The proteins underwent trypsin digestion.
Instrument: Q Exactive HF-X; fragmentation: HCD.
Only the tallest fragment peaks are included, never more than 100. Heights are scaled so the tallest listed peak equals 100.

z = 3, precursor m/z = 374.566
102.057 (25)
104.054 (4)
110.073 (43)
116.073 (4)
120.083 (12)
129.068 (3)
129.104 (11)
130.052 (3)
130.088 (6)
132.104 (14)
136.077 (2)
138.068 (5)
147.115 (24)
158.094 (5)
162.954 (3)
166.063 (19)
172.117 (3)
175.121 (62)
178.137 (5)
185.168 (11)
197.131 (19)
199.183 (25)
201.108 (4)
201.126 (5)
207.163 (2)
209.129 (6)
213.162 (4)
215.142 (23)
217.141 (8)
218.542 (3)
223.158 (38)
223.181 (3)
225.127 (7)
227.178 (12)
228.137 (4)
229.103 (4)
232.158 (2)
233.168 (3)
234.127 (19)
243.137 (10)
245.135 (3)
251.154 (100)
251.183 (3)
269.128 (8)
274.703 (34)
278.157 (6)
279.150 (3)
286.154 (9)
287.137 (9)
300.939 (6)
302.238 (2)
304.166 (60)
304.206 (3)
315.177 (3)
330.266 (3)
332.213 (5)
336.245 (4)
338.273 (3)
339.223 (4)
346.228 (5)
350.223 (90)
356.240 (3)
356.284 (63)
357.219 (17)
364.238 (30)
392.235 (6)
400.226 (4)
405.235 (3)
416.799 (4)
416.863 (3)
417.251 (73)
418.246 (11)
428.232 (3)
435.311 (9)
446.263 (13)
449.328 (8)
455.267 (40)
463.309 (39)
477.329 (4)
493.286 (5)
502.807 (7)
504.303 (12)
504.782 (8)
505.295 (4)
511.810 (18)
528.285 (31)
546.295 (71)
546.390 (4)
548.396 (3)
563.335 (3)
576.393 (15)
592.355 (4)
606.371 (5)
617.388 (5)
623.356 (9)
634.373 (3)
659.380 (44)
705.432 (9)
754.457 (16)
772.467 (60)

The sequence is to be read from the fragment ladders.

For precursor m/z 374.566 and charge 3+: neutral mass 1120.676 Da.

y series read C-terminus first; origin at water plus a proton (19.018):
y1 175.121: +156.103 = R
y2 304.166: +129.045 = E
y3 417.251: +113.085 = L/I
y4 546.295: +129.044 = E
y5 659.380: +113.085 = L/I
y6 772.467: +113.087 = L/I
From the last y ion to the whole peptide (MH+): 349.22 = an unread stretch

Starting from a proton (1.007), the b series reads from the N-terminus:
b2 213.162: +212.155 = a gap, perhaps L/I + V
b3 350.223: +137.061 = H
b4 463.309: +113.086 = L/I
b5 576.393: +113.084 = L/I
b6 705.432: +129.039 = E
From the final b ion to the full peptide (MH+, water subtracted): 398.24 = an unread stretch

That gives [212.155]HLLELER; these steps do not settle the rest. L is written for L/I.

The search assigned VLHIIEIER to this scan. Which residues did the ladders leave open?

Gap 212.155 -> VL (212.152)
The whole peptide comes to 1120.660 Da, against 1120.676 measured.

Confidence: very high
Ion assignments: {"251.15": "int. LH", "350.22": "b3", "417.25": "y3", "546.30": "y4", "175.12": "y1", "772.47": "y6", "304.17": "y2", "659.38": "y5", "110.07": "Imm-H", "455.27": "y7^2+", "463.31": "b4", "223.16": "int. LH-28", "528.29": "y4-18", "364.24": "int. LHI", "102.06": "Imm-E", "199.18": "int. II-28", "215.14": "int. IE-28", "511.81": "y8^2+", "754.46": "y6-18", "576.39": "b5", "446.26": "y7-18^2+", "227.18": "int. II", "185.17": "a2", "243.14": "int. IE", "435.31": "a4", "286.15": "y2-18", "287.14": "y2-17", "705.43": "b6", "502.81": "y8-18^2+", "225.13": "int. IE-18", "209.13": "y3^2+", "332.21": "b3-18", "493.29": "int. HIIE", "158.09": "y1-17", "213.16": "b2", "400.23": "y3-17", "548.40": "a5", "232.16": "b4^2+"}